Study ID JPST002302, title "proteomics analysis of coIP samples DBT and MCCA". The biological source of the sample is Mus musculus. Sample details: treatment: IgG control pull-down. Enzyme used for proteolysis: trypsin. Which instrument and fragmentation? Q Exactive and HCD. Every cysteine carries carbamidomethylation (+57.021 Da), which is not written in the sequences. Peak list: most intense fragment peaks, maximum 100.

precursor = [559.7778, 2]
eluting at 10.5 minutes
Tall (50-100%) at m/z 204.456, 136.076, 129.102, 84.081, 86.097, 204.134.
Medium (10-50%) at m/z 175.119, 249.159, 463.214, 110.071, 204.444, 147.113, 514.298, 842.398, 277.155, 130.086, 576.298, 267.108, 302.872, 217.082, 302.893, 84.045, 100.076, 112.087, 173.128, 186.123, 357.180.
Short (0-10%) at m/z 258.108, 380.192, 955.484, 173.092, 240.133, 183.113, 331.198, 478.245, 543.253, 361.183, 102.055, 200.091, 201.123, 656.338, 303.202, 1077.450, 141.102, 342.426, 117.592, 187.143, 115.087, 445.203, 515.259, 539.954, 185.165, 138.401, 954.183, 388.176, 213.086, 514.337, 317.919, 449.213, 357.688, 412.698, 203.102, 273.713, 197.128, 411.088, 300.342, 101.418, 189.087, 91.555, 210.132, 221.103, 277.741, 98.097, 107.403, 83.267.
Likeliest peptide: YLEHLSGDGK [very high]
Modified residues: none
Elemental formula: C49H75N13O17
Monoisotopic mass: 1117.5404 Da
Error: +0.6 ppm
Cleavages seen: 7 of 9
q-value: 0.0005
Protein's organism: Mus musculus
Observed mass: 1117.541 Da
Stretches of unproven order: S6-D8
Assignments:
84.045 Imm-E-H2O
84.081 Imm-K-NH3
86.097 Imm-L/I
102.055 Imm-E
110.071 Imm-H
129.102 y1-H2O
130.086 y1-NH3
136.076 Imm-Y
147.113 y1
186.123 y2-H2O
204.134 y2
249.159 a2
277.155 b2
357.180 y7++
380.192 LEH internal
412.698 y8-H2O++
445.203 y5-H2O
463.214 y5
478.245 y9++
515.259 a4
543.253 b4
576.298 y6
656.338 b5
842.398 y8
955.484 y9